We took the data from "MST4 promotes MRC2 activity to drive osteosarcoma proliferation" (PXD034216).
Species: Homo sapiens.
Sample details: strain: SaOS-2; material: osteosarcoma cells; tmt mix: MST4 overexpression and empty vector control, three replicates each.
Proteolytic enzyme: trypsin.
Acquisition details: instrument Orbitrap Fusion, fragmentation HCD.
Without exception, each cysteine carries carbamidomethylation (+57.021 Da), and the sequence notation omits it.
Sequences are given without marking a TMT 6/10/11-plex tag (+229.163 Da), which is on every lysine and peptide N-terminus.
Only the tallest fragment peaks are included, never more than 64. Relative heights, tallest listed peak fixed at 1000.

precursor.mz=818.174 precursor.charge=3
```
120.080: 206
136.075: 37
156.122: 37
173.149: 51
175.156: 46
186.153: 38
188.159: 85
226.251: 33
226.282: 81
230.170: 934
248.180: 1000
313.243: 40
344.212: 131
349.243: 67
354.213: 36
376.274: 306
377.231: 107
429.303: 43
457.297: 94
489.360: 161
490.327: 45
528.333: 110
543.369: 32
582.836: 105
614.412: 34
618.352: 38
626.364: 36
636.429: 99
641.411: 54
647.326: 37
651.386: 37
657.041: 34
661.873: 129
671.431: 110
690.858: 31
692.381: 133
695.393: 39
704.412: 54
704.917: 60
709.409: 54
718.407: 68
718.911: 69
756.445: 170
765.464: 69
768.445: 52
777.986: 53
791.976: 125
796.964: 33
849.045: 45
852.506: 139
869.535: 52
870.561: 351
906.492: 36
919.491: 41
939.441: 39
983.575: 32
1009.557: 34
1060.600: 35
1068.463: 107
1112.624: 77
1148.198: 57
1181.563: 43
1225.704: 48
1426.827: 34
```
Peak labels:
m/z 376.274: y_1 +K
m/z 489.360: y_2 +L
m/z 870.561: y_6
m/z 614.412: y_7²⁺ +K
m/z 849.045: y_11²⁺
m/z 344.212: b_1 +N
m/z 457.297: b_2 +L
m/z 528.333: b_3 +A
m/z 641.411: b_4 +L
m/z 756.445: b_5 +D
m/z 869.535: b_6 +I
m/z 983.575: b_7 +N
m/z 1112.624: b_8 +E
m/z 1225.704: b_9 +L
m/z 791.976: b_10²⁺ +K
m/z 852.506: b_6-NH3
m/z 429.303: a_2
m/z 230.170: tag ion
ID: NLALDINELKPGNLLK [0.99]
Calculated mass: 2451.5033 Da
Share of listed intensity explained: 44%
Bonds covered: 12 of 15
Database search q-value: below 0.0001
Taxon: Homo sapiens
Precursor neutral mass: 2451.500 Da